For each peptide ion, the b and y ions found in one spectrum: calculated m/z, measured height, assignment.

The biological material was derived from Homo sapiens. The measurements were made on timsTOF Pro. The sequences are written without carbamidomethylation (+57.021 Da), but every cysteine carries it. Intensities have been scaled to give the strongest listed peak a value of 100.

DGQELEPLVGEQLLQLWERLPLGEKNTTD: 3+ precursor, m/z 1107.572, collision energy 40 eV
<peaks>
301.114 Th, 48 b3
430.157 Th, 30 b4
543.241 Th, 79 b5
672.284 Th, 100 b6
764.342 Th, 82 y7
882.420 Th, 70 b8
981.489 Th, 38 b9
1077.581 Th, 46 y18++
1325.216 Th, 71 y23++
1446.279 Th, 65 y25++
1510.801 Th, 52 y26++
1671.870 Th, 15 y14
</peaks>

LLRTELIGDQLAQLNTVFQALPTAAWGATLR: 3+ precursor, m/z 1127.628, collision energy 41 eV
<peaks>
517.309 Th, 57 y5
703.389 Th, 100 y6
1011.583 Th, 97 b9
1043.563 Th, 41 y10
1156.647 Th, 48 y11
1169.660 Th, 30 b21++
</peaks>

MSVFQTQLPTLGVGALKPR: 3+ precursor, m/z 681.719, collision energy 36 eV
<peaks>
219.080 Th, 46 b2
272.172 Th, 30 y2
318.148 Th, 11 b3
399.253 Th, 31 y8++
400.267 Th, 25 y3
465.217 Th, 18 b4
554.846 Th, 35 y11++
584.388 Th, 33 y5
593.275 Th, 38 b5
641.409 Th, 100 y6
675.417 Th, 38 y13++
725.941 Th, 13 y14++
740.478 Th, 20 y7
797.499 Th, 63 y8
822.381 Th, 21 b7
863.504 Th, 21 y16++
910.583 Th, 29 y9
956.554 Th, 16 y18++
1011.631 Th, 19 y10
1108.684 Th, 74 y11
1133.566 Th, 24 b10
1221.768 Th, 15 y12
</peaks>

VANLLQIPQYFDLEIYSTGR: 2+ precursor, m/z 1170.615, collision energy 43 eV
<peaks>
398.240 Th, 38 b4
420.220 Th, 100 y4
511.324 Th, 76 b5
583.283 Th, 51 y5
639.382 Th, 57 b6
752.466 Th, 46 b7
977.578 Th, 69 b9
1053.521 Th, 22 y9
1200.589 Th, 69 y10
1588.764 Th, 45 y13
</peaks>

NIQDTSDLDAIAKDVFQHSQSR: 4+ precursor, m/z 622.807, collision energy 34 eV
<peaks>
445.217 Th, 98 y7++
477.242 Th, 24 y4
614.300 Th, 81 y5
616.313 Th, 77 y10++
651.831 Th, 100 y11++
708.373 Th, 59 y12++
742.359 Th, 25 y6
743.892 Th, 79 y13++
801.405 Th, 97 y14++
857.947 Th, 90 y15++
889.427 Th, 93 y7
915.461 Th, 25 y16++
958.977 Th, 76 y17++
988.496 Th, 67 y8
1009.500 Th, 61 y18++
1103.523 Th, 56 y9
1231.618 Th, 20 y10
1302.655 Th, 51 y11
1415.739 Th, 25 y12
</peaks>

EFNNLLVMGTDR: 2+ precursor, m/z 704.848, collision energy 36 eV
<peaks>
277.118 Th, 18 b2
391.161 Th, 100 b3
448.215 Th, 98 y4
505.204 Th, 46 b4
579.255 Th, 76 y5
618.288 Th, 56 b5
678.324 Th, 50 y6
731.372 Th, 9 b6
791.408 Th, 69 y7
904.492 Th, 62 y8
1018.535 Th, 69 y9
1119.550 Th, 7 b10
1132.578 Th, 22 y10
</peaks>

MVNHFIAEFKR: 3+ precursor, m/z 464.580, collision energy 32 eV
<peaks>
303.214 Th, 76 y2
450.282 Th, 61 y3
482.218 Th, 33 b4
524.290 Th, 100 y8++
579.325 Th, 72 y4
581.312 Th, 77 y9++
609.310 Th, 42 b10++
629.286 Th, 51 b5
650.362 Th, 54 y5
742.370 Th, 34 b6
763.446 Th, 39 y6
910.515 Th, 34 y7
1047.573 Th, 25 y8
</peaks>

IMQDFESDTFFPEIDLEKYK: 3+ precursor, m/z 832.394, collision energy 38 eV
<peaks>
245.132 Th, 38 b2
310.176 Th, 31 y2
373.190 Th, 28 b3
488.217 Th, 47 b4
567.806 Th, 100 y9++
641.340 Th, 27 y10++
680.398 Th, 11 y5
714.874 Th, 43 y11++
765.398 Th, 48 y12++
795.425 Th, 27 y6
822.911 Th, 29 y13++
866.427 Th, 43 y14++
930.949 Th, 51 y15++
966.387 Th, 28 b8
1004.483 Th, 36 y16++
1037.551 Th, 33 y8
1061.996 Th, 43 y17++
1126.026 Th, 27 y18++
1134.604 Th, 47 y9
1214.503 Th, 26 b10
1281.672 Th, 21 y10
</peaks>

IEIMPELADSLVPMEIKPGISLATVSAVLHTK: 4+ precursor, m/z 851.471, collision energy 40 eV
<peaks>
243.134 Th, 59 b2
356.218 Th, 66 b3
378.224 Th, 64 y7++
385.219 Th, 37 y3
487.258 Th, 59 b4
498.303 Th, 41 y4
570.343 Th, 96 y11++
584.311 Th, 48 b5
597.372 Th, 14 y5
668.409 Th, 38 y6
713.354 Th, 29 b6
755.441 Th, 42 y7
811.485 Th, 48 y16++
826.438 Th, 49 b7
932.549 Th, 100 y18++
955.557 Th, 38 y9
1046.595 Th, 70 y20++
1096.130 Th, 55 y21++
1099.534 Th, 25 b10
1196.188 Th, 58 y23++
1212.618 Th, 7 b11
1253.701 Th, 63 y24++
1345.762 Th, 91 y26++
1493.869 Th, 19 y15
</peaks>

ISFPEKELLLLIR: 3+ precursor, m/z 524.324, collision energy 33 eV
<peaks>
257.689 Th, 82 y4++
401.287 Th, 68 y3
499.342 Th, 43 y8++
514.371 Th, 30 y4
563.863 Th, 71 y9++
612.390 Th, 100 y10++
627.455 Th, 33 y5
729.440 Th, 70 y12++
740.539 Th, 36 y6
869.582 Th, 62 y7
944.509 Th, 61 b8
1126.719 Th, 19 y9
1223.772 Th, 32 y10
</peaks>